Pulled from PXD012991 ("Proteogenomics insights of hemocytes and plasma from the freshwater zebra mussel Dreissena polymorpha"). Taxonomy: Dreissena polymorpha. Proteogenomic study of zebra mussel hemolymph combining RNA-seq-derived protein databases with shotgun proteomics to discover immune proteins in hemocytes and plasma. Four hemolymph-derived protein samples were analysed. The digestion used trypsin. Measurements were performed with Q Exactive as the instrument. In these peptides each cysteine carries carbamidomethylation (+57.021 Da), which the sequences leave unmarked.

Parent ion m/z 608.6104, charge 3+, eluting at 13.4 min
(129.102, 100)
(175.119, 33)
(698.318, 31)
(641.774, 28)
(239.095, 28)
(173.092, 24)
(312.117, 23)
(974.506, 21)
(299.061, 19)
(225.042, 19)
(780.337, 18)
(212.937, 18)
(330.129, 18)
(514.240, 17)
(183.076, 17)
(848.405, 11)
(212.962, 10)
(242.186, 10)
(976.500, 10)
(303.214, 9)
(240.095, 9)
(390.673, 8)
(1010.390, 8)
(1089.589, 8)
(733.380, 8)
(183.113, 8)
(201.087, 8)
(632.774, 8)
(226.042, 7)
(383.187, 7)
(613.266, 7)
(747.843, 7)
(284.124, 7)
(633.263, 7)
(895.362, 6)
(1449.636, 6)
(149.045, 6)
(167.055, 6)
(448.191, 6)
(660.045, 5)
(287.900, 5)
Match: EAEVLGSKDDHESHDR
Assignment confidence: 99%
Elemental formula: C73H114N24O31
Share of listed intensity explained: 44%
Cleavages seen: 10 of 15
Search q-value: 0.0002
Residues the ladder does not order: E1-A2, S7-K8, H11-E12, S13-D15
Peak annotations: 175.119 y1, 514.240 y4, 780.337 y6, 390.673 y6(2+), 895.362 y7, 1010.390 y8, 613.266 y10(2+), 641.774 y11(2+), 698.318 y12(2+), 747.843 y13(2+), 201.087 b2, 330.129 b3, 632.774 y11-H2O(2+), 633.263 y11-NH3(2+), 183.076 b2-H2O, 312.117 b3-H2O, 173.092 a2